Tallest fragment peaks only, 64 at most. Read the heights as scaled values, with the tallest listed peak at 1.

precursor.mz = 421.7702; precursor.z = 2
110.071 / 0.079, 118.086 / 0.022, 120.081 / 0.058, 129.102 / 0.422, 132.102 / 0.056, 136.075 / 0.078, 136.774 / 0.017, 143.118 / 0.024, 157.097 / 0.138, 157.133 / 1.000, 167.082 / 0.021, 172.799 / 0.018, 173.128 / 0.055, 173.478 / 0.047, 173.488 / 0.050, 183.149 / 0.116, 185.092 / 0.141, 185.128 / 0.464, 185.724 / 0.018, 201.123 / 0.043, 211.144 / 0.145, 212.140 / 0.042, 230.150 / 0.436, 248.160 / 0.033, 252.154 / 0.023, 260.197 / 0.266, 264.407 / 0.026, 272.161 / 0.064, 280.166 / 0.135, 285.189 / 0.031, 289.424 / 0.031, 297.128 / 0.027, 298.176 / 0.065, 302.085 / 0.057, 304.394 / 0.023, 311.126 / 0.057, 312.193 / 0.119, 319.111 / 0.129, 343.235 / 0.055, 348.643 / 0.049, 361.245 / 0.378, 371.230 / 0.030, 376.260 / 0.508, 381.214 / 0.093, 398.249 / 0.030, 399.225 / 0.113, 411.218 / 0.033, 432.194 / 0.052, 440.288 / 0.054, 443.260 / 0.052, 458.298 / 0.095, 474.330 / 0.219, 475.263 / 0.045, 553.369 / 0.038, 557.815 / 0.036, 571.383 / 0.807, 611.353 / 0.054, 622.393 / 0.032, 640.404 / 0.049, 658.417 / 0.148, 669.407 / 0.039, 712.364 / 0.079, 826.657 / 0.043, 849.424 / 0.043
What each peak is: 132.102 [y1] | 157.097 [internal-SP-CO] | 157.133 [a2] | 167.082 [internal-SP-H2O] | 173.128 [internal-LS-CO] | 183.149 [internal-PI-CO] | 185.092 [internal-SP] | 185.128 [b2] | 201.123 [internal-LS] | 211.144 [internal-PI] | 212.140 [internal-TK-H2O] | 230.150 [internal-TK] | 260.197 [y2] | 272.161 [b3] | 280.166 [internal-LSP-H2O] | 298.176 [internal-LSP] | 312.193 [internal-PIT] | 343.235 [y3-H2O] | 361.245 [y3] | 399.225 [internal-SPIT] | 440.288 [internal-PITK] | 474.330 [y4] | 553.369 [y5-H2O] | 571.383 [y5] | 640.404 [y6-H2O] | 658.417 [y6]
Sequence: ALSPITKL [99%]
Mass error: -1.7 ppm | Matched intensity: 67% | From protein: Nuclear pore complex protein Nup133 (NUP133, Q8WUM0) | Protein positions: 129-136 | Organism: Homo sapiens | Stretches of unproven order: A1-L2

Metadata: Sample origin: Homo sapiens. Conditions of this sample: run type: fraction series; strain: SK-N-MC expressing HLA-A*02:01; material: cells; health: Ewing sarcoma; treatment: untreated; extract: HLA class I peptides (bb7.2 immunoprecipitation); fraction: 9. Proteolytic digestion was not part of the sample preparation. The data come from Orbitrap Fusion.